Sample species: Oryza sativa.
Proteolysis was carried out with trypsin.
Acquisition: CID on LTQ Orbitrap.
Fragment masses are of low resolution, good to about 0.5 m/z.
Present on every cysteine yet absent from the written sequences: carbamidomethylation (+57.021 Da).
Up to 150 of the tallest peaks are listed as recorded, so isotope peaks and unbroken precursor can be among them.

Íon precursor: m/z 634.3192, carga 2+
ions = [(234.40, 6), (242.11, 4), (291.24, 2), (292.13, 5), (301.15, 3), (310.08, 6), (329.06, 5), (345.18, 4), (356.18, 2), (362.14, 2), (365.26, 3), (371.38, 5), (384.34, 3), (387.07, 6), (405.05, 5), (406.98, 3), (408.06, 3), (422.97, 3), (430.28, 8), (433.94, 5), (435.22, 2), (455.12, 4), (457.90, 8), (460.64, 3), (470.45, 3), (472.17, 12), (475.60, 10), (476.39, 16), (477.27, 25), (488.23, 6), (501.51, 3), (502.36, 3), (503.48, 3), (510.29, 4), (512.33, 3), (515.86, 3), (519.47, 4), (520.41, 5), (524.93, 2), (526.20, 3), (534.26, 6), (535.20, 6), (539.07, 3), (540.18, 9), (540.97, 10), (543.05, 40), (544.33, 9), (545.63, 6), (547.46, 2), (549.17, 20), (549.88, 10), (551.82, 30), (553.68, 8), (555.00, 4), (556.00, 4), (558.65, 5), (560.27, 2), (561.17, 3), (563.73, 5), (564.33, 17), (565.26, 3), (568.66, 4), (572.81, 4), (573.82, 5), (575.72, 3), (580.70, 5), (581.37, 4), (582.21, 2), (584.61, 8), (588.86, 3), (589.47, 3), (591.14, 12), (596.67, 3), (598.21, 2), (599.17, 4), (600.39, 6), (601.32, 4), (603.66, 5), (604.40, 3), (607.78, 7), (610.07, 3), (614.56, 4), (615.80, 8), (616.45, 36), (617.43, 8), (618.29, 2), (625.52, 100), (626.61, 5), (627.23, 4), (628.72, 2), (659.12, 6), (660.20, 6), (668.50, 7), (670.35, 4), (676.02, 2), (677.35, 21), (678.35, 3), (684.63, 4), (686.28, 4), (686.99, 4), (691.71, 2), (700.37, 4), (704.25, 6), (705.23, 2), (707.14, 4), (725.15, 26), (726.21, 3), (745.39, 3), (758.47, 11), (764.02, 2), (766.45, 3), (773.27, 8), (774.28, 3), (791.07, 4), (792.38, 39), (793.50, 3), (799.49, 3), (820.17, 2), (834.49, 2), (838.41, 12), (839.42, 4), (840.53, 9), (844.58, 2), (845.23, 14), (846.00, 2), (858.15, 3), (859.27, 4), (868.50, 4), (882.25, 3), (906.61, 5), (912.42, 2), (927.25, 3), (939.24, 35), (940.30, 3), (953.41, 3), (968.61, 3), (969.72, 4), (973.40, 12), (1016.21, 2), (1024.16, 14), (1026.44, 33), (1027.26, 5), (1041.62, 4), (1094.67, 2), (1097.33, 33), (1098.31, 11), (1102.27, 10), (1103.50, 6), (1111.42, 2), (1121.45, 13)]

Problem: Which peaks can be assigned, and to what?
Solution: y(3)+ 362.14, y(4)+ 477.27, y(5)+ 564.33, y(6)+ 677.35, y(7)+ 792.38, y(8)+ 939.24, y(9)+ 1026.44, y(10)+ 1097.33, y(10)++ 549.17, b(3)+ 242.11, b(5)+ 476.39, b(6)+ 591.14, b(7)+ 704.25, b(11)+ 1121.45, b(8)-H2O+ 773.27, prec-H2O++ 625.52, y(5)+ isotope 565.26, y(6)+ isotope 678.35, b(7)+ isotope 705.23, y(7)+ isotope 793.50, y(8)+ isotope 940.30, y(9)+ isotope 1027.26, y(10)+ isotope 1098.31

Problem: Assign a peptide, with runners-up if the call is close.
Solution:
#1 VAASFDLSDQSK (good, 90%)

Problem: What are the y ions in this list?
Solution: y3, y4, y5, y6, y7, y8, y9 and y10.

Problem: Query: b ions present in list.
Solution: b3, b5, b6, b7 and b11.

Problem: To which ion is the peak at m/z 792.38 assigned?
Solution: The m/z 792.38 peak is y(7)+, meaning the last 7 residues (DLSDQSK), charge 1+.

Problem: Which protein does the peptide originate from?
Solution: Outer envelope pore protein 24, chloroplastic (OEP24, Q75IQ4), residues 199 to 210.